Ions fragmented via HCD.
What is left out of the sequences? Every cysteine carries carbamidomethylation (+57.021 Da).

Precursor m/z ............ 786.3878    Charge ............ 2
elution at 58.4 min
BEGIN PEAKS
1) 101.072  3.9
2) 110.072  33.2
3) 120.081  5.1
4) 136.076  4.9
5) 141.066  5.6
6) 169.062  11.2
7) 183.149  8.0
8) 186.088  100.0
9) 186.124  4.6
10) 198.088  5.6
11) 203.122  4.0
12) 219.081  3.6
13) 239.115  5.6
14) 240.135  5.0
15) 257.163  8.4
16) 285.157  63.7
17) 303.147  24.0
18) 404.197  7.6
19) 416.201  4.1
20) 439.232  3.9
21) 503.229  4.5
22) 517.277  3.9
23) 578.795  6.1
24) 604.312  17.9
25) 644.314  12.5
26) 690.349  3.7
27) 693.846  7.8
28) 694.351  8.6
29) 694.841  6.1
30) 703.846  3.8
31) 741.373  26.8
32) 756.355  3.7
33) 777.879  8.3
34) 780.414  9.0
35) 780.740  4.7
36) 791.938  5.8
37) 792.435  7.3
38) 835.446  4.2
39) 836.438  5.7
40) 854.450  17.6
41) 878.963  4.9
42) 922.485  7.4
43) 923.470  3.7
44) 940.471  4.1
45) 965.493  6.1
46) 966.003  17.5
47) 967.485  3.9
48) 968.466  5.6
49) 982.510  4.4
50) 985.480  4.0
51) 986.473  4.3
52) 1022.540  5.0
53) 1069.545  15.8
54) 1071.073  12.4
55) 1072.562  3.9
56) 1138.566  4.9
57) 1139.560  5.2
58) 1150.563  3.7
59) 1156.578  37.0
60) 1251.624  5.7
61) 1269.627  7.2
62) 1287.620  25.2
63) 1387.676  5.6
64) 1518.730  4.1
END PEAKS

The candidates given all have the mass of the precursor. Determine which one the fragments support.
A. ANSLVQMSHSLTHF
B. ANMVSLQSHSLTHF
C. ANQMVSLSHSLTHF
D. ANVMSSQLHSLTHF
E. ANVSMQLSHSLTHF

D

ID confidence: 0.99
Explained peaks:
Q immonium	101.072
H immonium	110.072
F immonium	120.081
b2-NH3	169.062
b2	186.088
MS internal	219.081
TH internal	239.115
a3	257.163
b3	285.157
y2	303.147
y3	404.197
b4	416.201
HSLT internal	439.232
b5	503.229
y4	517.277
y10 2+	578.795
y5	604.312
y11 2+	644.314
y12 2+	693.846
y12 2+ iso1	694.351
b13-H2O 2+	694.841
b13 2+	703.846
y6	741.373
precursor-NH3 2+	777.879
y7-H2O	836.438
y7	854.450
a9	940.471
y8-NH3	965.493
b9	968.466
y8	982.510
y9	1069.545
y10-H2O	1138.566
y10-NH3	1139.560
b11-H2O	1150.563
y10	1156.578
b12-H2O	1251.624
b12	1269.627
y11	1287.620